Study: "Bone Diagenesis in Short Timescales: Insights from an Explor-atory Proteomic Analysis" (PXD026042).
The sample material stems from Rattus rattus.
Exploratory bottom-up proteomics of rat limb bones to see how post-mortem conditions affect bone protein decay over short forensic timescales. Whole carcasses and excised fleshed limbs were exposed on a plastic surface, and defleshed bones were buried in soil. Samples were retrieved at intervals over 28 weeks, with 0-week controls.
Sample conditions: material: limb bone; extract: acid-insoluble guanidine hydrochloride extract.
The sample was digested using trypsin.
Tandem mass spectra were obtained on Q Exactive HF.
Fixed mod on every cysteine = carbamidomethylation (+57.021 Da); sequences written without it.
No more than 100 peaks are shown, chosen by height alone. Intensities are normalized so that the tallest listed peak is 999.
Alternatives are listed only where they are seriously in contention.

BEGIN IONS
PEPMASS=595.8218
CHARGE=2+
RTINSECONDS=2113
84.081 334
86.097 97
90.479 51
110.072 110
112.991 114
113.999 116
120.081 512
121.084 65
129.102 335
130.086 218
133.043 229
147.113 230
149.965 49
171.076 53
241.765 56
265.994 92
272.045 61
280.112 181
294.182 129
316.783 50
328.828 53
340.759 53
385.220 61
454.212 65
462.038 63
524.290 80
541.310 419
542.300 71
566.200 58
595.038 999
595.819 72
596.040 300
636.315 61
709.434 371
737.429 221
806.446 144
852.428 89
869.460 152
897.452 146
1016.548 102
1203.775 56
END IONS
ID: RVEVGPVCFK (99%)
Molecular formula: C53H87N15O14S
Precursor mass error: +1.1 ppm
Bond coverage: 5 of 9
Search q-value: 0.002
Neutral mass: 1189.629 Da
Peak identities: 84.081: K-NH3 immonium | 120.081: F immonium | 121.084: F immonium isotope | 129.102: y1-H2O | 130.086: y1-NH3 | 133.043: C(cam) immonium | 147.113: y1 | 294.182: y2 | 385.220: b3 | 454.212: y3 | 524.290: b5-NH3 | 541.310: b5 | 595.819: parent++ | 709.434: a7 | 737.429: b7 | 897.452: b8